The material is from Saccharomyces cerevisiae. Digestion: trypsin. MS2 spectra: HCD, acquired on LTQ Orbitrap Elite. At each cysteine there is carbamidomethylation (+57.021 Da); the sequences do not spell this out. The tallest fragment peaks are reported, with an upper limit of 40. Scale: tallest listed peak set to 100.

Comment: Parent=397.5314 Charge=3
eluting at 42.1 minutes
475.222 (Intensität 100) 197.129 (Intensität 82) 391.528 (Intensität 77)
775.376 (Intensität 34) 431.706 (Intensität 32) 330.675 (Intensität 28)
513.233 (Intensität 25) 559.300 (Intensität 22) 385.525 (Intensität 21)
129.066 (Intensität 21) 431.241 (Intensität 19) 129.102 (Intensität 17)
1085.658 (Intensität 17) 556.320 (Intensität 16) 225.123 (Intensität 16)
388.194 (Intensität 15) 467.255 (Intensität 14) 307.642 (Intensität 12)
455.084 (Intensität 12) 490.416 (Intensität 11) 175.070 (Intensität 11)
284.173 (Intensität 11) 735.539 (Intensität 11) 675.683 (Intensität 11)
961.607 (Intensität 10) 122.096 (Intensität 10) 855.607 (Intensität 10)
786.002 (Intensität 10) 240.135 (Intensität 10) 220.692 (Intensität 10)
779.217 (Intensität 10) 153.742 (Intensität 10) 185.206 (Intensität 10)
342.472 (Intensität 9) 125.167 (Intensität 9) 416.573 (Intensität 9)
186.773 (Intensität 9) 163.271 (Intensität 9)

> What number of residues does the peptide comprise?
It contains 10 residues.

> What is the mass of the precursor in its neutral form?
Neutral mass = 3 × (m/z − 1.00728) = 1189.572 Da.

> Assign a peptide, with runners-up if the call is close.
1. QISSDTQFHK	99%

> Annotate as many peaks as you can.
129.10 [y1-H2O] | 175.07 [SS internal] | 225.12 [b2-NH3] | 284.17 [y2] | 330.68 [y5(2+)] | 388.19 [y6(2+)] | 391.53 [precursor-H2O(3+)] | 431.24 [y3] | 431.71 [y7(2+)] | 475.22 [y8(2+)] | 513.23 [b5-H2O] | 559.30 [y4] | 775.38 [y6]